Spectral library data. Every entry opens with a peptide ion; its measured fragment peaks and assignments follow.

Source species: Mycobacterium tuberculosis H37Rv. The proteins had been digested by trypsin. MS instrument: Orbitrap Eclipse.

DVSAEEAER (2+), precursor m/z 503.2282
127.086 7
129.102 7
131.081 7 SA-CO internal
142.087 4
149.045 20
158.092 5 y1-NH3
159.077 4 SA internal
169.097 5
173.113 4
173.128 45
175.119 30 y1
181.659 7
187.108 97 a2
201.124 7
215.103 14 b2
221.084 5
255.145 7
261.156 7
281.051 37
284.126 7 b3-H2O
296.183 5
299.062 33
302.135 4 b3
304.162 3 y2
317.194 19
326.965 5
330.115 5
331.618 3
339.202 3
341.020 4
344.977 12
359.029 7
364.175 5
375.200 8 y3
378.060 4
390.196 4
415.038 16
431.249 4
446.087 5
460.257 6
462.732 11
475.245 5
485.249 5
486.233 11 y4-H2O
494.269 8
494.728 5
518.307 4
584.325 3
589.297 6
615.276 3 y5-H2O
633.290 22 y5
659.326 5
660.332 9
676.338 6
704.324 23 y6
743.370 5
744.362 5
762.377 17
763.369 4
773.333 5
775.387 4
788.357 9
791.355 100 y7
805.384 12
Probability correct: 0.99

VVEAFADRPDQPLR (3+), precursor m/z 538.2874
120.081 9 imm(F)
129.102 10
136.076 4
147.113 2
155.082 2
157.134 4
171.133 2
171.150 39 a2
173.092 2
173.129 3
175.119 13 y1
181.662 3
191.118 3
199.145 13 b2
201.123 2 VE-CO internal
229.119 3 VE internal
244.167 4
281.053 3
282.052 2
283.050 4
299.062 3
300.157 2 VEA internal
301.061 3
328.188 3 b3
330.147 2
368.232 3 y3-NH3
385.258 3 y3
417.037 4
432.259 2
441.252 20 y7²⁺
495.304 4 y4-H2O
496.290 5 y4-NH3
498.767 5 y8²⁺
502.268 4
513.315 27 y4
517.292 2
534.285 12 y9²⁺
589.288 2
590.315 2
599.307 2 y10-NH3²⁺
607.818 18 y10²⁺
643.337 38 y11²⁺
650.325 3
690.322 2
698.853 10 y12-H2O²⁺
699.354 10 y12-H2O²⁺ 13C
702.327 3
707.858 100 y12²⁺
721.363 10
725.392 9 y6
757.394 19 y13²⁺
759.408 3
773.356 4
875.434 5
884.386 3
892.456 3
902.397 17
906.469 3
907.477 3
979.497 4 y8-NH3
1001.470 2
1030.469 3
1050.530 3 y9-NH3
1240.590 3
Probability correct: 0.99

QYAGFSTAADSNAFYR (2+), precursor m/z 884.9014
120.081 47 imm(F)
129.102 16
136.076 33 imm(Y)
145.884 16
153.974 15
175.119 42 y1
181.666 51
188.731 14
207.112 14
213.759 16
226.157 15
246.124 39
247.108 46
264.135 57 a2
274.119 25 b2-H2O
275.101 25 b2-NH3
292.130 39 b2
318.147 26
346.141 45 b3-NH3
363.168 31 b3
403.164 46 b4-NH3
446.059 16
468.220 18 y3-NH3
549.250 20 b5-H2O
757.366 88 y6
872.391 31 y7
875.911 31
876.396 31 precursor-NH3²⁺
943.435 54 y8
944.426 25
1014.463 37 y9
1115.518 52 y10
1116.520 56 y10 13C
1202.543 100 y11
1203.564 63
1204.531 28
1349.633 28 y12
1406.618 40 y13
1407.669 43
1478.667 41
Probability correct: 0.99

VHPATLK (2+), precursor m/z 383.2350
110.071 78 imm(H)
120.081 16
129.066 11
129.102 26 y1-H2O
130.086 16 y1-NH3
133.043 32
136.076 41
141.103 10
147.113 29 y1
157.133 9
158.092 23
164.118 19
166.061 80
169.097 30
171.076 12
175.119 80
181.655 16
181.670 11
183.076 15
187.144 56
193.097 36
193.611 17
200.103 17
209.140 38 a2
220.108 65
237.135 100 b2
244.166 12
252.135 40 PAT-H2O internal
258.156 27
260.198 23 y2
264.623 10
270.146 67 PAT internal
272.173 25
288.143 12
305.159 10
316.133 9
322.191 19
326.146 11
333.701 14 y6²⁺
337.224 18
355.235 18
361.247 22 y3
369.191 10
386.215 72
400.812 11
417.221 13
418.226 24
423.236 21
432.283 18 y4
443.208 10
487.226 20
529.336 83 y5
533.276 9
534.273 16
546.248 28
548.262 12
551.296 38
564.292 29
565.294 67
631.287 11
633.338 17
665.338 16
676.324 13
683.031 9
Probability correct: 0.99